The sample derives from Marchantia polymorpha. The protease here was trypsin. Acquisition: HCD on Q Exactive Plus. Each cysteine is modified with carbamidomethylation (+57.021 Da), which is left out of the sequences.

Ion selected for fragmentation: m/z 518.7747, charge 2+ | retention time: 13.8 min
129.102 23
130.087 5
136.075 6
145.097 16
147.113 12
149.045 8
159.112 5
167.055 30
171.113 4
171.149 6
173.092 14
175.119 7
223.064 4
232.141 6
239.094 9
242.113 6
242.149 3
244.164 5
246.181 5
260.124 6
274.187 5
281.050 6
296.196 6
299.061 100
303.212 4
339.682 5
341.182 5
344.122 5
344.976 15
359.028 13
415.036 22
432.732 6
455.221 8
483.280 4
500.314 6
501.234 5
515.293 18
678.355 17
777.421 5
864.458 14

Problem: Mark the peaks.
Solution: 147.113 [y1 +K], 303.212 [y2 +R], 515.293 [y4 +PD], 678.355 [y5 +Y], 339.682 [y5²⁺], 777.421 [y6 +V], 864.458 [y7 +S], 432.732 [y7²⁺], 173.092 [b2 +TA], 260.124 [b3 +S], 129.102 [y1-H2O], 130.087 [y1-NH3], 242.113 [b3-H2O], 341.182 [b4-H2O], 145.097 [a2], 136.075 [imm. Y]

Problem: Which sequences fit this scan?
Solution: TASVYPDRK
Estimated confidence: 0.99
Competing matches: -